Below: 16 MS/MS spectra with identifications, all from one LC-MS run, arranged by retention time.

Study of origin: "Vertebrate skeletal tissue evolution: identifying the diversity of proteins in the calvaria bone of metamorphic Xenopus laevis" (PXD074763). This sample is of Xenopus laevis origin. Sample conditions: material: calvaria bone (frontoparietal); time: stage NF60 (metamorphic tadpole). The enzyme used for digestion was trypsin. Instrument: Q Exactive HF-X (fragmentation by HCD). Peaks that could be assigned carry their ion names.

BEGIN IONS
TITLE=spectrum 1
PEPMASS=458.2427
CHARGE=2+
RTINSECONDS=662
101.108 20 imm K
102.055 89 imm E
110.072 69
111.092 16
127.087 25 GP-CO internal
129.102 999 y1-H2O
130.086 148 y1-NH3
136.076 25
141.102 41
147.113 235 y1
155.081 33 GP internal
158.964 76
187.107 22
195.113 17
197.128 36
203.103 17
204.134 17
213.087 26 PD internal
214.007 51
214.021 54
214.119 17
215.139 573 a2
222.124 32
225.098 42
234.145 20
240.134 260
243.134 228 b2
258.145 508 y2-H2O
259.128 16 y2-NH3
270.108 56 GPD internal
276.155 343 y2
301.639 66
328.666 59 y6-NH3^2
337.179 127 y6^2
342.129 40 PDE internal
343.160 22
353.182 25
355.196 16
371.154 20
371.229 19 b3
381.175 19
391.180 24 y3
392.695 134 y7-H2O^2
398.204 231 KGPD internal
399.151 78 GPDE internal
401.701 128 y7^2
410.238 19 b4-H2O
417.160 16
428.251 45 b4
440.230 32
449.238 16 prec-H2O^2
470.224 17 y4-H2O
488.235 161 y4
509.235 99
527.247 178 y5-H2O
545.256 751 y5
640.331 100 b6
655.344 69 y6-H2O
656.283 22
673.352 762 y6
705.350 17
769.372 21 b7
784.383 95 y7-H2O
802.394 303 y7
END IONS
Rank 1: LEKGPDEK - 99%
Bond coverage: 7 of 7

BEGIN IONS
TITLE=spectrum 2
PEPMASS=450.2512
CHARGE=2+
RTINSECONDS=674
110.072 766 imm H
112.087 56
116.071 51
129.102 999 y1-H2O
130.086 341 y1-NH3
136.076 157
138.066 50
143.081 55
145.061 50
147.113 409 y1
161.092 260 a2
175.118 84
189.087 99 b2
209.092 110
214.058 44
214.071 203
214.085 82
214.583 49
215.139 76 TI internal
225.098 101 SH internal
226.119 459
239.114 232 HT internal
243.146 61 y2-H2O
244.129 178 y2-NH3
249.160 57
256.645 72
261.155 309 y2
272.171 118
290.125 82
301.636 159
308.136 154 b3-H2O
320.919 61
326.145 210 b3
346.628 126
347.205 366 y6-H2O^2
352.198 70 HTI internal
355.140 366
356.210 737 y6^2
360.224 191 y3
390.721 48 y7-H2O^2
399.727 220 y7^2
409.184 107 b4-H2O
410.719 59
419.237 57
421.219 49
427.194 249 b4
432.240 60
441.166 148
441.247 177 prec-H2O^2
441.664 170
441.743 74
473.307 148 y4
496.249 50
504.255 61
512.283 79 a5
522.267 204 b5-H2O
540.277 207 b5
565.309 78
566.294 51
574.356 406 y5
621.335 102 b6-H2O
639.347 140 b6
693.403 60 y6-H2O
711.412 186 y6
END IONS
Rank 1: TSHTIVNK - 99%
Bond coverage: 7 of 7

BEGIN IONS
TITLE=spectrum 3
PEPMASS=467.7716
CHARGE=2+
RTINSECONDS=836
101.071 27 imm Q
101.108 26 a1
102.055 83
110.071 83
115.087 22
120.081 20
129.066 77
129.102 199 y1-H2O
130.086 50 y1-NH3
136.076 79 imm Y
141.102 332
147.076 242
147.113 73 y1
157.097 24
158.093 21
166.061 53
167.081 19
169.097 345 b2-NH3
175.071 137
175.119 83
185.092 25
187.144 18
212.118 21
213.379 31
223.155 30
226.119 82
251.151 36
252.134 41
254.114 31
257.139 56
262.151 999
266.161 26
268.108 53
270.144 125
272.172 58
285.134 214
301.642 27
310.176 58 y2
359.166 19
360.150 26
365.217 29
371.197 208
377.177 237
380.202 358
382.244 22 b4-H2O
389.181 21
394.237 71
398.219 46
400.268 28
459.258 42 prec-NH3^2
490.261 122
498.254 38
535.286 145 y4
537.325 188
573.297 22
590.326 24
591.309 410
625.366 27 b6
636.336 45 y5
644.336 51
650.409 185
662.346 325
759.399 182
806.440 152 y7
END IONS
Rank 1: KGLTPQYK - 98%
Bond coverage: 5 of 7

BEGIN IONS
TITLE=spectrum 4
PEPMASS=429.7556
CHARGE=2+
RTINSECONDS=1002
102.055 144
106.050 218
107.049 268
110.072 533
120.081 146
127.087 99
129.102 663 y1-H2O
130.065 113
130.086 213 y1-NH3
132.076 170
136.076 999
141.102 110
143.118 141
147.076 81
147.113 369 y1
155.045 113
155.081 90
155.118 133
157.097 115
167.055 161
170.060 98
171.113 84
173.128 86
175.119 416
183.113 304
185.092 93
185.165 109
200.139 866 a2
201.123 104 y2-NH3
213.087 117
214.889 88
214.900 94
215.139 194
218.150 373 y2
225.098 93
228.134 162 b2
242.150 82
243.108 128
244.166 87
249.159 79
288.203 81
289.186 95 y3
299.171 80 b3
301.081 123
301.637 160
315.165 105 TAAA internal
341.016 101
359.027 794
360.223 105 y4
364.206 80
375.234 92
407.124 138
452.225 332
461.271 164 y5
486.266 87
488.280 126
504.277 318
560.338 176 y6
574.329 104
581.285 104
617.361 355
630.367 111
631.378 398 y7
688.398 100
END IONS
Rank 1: NLAVTAAAK - 99%
Bond coverage: 7 of 8

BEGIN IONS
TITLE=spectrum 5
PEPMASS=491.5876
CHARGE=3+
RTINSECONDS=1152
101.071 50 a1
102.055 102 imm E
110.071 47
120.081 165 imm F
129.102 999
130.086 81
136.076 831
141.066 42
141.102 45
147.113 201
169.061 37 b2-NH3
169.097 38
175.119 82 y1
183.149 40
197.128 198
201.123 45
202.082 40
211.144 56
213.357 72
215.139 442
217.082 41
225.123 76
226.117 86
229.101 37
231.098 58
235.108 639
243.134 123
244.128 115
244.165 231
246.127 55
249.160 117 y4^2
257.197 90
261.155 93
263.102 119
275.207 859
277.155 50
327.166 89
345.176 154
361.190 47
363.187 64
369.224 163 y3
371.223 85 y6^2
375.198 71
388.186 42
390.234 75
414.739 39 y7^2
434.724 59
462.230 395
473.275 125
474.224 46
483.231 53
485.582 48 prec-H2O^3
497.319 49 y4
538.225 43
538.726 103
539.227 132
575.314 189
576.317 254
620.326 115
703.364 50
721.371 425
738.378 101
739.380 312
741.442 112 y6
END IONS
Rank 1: QGEGTTASPFKPPR - 90%
Bond coverage: 5 of 13

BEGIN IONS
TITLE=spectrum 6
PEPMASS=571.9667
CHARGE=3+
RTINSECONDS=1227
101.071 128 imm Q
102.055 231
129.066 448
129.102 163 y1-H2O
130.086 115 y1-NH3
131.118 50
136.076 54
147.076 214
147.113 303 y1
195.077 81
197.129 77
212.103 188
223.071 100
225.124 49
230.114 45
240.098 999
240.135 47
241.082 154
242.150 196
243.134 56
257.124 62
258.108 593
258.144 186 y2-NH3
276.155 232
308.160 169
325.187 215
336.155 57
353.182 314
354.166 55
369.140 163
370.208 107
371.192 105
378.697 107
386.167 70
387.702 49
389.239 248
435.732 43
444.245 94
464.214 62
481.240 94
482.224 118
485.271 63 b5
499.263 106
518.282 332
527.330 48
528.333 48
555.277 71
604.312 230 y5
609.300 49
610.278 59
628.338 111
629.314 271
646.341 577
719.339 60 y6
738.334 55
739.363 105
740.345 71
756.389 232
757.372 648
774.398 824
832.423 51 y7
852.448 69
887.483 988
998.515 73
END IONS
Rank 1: KPATSPQTAIDPMTQK - 90%
Bond coverage: 5 of 15
Another precursor seems to contribute: EQIQQELEK/2 at m/z 572.80, with 258.108 is b2, 276.155 is y2, 371.192 is b3, 389.239 is y3, 518.282 is y4, 646.341 is y5, 774.398 is y6, 887.483 is y7

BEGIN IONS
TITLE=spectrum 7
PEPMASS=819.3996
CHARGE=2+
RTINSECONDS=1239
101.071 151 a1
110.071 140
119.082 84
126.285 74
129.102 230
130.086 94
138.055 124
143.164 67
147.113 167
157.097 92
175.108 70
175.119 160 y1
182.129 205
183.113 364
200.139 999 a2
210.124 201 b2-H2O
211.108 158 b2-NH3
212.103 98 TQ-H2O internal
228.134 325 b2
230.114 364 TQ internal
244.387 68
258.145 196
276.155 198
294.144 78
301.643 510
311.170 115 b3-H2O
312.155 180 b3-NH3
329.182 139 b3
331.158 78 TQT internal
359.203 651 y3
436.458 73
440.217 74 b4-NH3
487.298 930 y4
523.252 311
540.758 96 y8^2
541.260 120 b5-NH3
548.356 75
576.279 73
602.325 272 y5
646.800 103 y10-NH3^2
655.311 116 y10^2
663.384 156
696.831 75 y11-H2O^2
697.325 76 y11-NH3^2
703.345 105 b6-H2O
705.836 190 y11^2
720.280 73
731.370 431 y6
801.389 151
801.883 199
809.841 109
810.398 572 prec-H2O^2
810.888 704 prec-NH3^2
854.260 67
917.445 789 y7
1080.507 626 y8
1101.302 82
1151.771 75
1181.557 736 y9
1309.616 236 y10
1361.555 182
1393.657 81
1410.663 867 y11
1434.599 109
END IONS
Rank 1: QVTQTYWEDKPSR - 99%
Bond coverage: 10 of 12

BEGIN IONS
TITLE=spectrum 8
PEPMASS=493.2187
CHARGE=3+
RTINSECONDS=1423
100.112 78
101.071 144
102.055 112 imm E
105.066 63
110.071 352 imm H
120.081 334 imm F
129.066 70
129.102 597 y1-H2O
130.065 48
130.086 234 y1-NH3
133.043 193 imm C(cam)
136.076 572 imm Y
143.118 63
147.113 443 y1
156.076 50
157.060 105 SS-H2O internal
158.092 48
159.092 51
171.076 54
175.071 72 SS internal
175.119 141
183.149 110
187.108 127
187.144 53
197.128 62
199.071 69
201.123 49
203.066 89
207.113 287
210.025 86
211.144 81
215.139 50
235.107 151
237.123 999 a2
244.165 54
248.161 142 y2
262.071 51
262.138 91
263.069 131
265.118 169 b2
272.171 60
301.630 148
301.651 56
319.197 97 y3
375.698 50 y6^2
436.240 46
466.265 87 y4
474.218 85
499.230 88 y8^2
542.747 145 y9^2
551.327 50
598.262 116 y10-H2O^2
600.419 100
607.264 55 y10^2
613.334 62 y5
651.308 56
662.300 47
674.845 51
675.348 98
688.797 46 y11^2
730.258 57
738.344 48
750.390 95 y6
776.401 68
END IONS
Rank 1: TYESSC(cam)HFFATK - 99%
Bond coverage: 10 of 11

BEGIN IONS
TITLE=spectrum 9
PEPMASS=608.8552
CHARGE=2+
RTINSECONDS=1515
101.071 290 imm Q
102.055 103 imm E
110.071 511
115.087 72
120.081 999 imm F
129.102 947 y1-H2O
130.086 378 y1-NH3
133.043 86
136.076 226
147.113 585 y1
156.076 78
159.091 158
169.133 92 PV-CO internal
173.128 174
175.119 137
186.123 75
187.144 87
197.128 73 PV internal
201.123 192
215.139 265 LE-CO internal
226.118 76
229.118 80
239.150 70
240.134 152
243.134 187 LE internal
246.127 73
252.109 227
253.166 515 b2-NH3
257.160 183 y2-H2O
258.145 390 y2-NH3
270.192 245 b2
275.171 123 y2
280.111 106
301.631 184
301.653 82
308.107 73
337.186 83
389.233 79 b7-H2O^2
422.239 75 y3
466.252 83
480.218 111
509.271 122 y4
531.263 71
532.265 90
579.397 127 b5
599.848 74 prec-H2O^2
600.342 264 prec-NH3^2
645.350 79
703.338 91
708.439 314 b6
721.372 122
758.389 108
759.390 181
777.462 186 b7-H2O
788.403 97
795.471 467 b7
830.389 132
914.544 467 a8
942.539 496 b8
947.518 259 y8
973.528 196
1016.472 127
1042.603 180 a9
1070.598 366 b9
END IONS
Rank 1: IRPVLESFQK - 99%
Bond coverage: 6 of 9

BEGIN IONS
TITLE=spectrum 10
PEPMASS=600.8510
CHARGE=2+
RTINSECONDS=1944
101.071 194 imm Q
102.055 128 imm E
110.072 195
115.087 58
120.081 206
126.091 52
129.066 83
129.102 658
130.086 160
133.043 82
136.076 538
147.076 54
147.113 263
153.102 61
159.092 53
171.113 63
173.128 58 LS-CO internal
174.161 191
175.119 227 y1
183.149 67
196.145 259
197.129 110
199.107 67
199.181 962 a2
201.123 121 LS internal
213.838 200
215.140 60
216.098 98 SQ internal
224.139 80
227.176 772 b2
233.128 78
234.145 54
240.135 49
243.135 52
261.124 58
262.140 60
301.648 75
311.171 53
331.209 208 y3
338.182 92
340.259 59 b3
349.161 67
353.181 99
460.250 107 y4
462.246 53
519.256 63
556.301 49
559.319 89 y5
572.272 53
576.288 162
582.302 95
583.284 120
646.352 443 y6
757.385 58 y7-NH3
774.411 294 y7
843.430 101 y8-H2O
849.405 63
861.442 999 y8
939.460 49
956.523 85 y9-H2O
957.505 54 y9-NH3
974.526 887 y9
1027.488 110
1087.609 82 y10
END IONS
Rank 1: LLLSQSVEGVR - 99%
Bond coverage: 9 of 10

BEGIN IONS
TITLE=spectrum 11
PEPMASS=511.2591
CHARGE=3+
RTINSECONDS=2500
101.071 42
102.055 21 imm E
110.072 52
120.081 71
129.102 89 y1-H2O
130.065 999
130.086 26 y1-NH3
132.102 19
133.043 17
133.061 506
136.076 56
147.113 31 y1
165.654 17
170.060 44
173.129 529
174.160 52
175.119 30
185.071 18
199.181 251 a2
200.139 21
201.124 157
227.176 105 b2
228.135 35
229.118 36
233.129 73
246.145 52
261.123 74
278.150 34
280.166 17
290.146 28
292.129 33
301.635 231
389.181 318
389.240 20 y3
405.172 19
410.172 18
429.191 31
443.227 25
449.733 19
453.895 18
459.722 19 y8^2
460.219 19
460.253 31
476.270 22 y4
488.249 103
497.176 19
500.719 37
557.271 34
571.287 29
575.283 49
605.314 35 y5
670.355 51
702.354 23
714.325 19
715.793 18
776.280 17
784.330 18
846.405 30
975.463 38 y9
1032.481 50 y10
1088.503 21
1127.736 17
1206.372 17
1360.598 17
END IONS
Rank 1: LLSWGGPDTESLEK - 90%
Bond coverage: 8 of 13

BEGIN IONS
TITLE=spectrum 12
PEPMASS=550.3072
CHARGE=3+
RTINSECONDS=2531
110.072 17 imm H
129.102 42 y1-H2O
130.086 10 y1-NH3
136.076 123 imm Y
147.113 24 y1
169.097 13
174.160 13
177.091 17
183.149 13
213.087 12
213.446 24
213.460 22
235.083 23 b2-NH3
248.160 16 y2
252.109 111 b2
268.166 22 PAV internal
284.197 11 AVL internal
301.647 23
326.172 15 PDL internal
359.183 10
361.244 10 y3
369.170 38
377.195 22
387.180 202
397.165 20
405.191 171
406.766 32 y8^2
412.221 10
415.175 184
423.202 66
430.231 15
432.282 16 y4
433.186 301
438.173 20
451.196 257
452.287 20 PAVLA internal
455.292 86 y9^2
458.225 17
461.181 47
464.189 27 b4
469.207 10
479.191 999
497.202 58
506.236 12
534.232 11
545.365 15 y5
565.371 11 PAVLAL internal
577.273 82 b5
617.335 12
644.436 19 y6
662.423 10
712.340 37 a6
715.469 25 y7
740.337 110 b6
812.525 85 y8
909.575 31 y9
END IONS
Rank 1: NHPDLYPPAVLALTK - 99%
Bond coverage: 12 of 14

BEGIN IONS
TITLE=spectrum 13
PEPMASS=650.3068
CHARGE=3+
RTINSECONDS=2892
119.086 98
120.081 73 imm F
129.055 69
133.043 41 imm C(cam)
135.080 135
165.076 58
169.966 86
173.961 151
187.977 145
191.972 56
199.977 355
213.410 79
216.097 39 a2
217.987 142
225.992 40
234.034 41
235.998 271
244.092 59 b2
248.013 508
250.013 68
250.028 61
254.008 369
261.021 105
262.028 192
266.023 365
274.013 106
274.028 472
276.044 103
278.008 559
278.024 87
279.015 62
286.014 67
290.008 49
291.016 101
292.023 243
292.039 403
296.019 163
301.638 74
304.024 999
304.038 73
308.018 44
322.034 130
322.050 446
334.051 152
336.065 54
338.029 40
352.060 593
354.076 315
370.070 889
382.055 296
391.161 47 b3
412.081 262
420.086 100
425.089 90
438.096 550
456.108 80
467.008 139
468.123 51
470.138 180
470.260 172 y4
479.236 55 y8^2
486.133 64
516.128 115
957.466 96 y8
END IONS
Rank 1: NEFLTC(cam)LNPDFQPPEK - 85%
Bond coverage: 4 of 15

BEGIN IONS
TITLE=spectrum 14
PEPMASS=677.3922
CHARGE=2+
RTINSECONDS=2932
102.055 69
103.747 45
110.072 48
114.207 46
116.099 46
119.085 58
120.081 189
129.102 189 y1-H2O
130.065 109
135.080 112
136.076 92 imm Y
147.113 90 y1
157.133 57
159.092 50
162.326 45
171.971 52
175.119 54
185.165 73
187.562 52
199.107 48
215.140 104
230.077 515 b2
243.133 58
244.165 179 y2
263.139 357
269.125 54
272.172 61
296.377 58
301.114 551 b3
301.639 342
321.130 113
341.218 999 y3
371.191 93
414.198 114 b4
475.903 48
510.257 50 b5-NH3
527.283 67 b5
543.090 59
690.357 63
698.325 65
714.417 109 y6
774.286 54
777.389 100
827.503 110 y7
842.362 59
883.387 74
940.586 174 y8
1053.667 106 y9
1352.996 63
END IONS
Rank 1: DNALLIYPIPPK - 99%
Bond coverage: 8 of 11

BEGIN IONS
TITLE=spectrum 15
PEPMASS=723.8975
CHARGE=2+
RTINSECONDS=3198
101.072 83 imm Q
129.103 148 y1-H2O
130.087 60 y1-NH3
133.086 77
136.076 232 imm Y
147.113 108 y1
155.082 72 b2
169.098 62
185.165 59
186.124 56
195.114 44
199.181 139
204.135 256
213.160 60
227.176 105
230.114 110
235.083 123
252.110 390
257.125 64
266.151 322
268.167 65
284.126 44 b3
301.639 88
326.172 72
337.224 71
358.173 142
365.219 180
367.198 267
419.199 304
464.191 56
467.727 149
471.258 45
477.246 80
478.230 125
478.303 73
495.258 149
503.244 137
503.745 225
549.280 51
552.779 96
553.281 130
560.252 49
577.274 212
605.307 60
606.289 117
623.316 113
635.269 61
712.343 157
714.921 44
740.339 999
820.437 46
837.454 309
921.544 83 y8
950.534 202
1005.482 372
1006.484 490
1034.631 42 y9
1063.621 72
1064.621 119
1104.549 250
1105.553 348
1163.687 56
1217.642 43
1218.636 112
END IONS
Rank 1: GPEELSLLQGYLK - 90%
Bond coverage: 5 of 12
Another precursor seems to contribute: NHPDLYPPAVLLLTQQYGK/3 at m/z 723.06, with 204.135 is y2, 252.110 is b2, 367.198 is y3, 464.191 is b4, 495.258 is y4, 577.274 is b5, 623.316 is y5, 740.339 is b6, 837.454 is y7, 950.534 is y8, 1005.482 is b9, 1063.621 is y9, 1104.549 is b10, 1217.642 is b11

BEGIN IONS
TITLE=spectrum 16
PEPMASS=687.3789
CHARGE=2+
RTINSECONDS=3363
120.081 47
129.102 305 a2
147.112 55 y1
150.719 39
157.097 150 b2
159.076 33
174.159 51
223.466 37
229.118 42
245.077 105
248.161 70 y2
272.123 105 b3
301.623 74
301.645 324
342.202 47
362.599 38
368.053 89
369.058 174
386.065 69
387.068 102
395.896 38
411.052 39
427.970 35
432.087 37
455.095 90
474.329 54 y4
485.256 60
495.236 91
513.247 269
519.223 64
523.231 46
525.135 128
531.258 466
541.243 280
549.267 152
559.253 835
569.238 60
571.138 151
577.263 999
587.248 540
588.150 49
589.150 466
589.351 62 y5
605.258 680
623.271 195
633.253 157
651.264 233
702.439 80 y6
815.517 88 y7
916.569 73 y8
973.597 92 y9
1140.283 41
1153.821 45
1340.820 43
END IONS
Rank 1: GVDEGTIIDILTK - 90%
Bond coverage: 10 of 12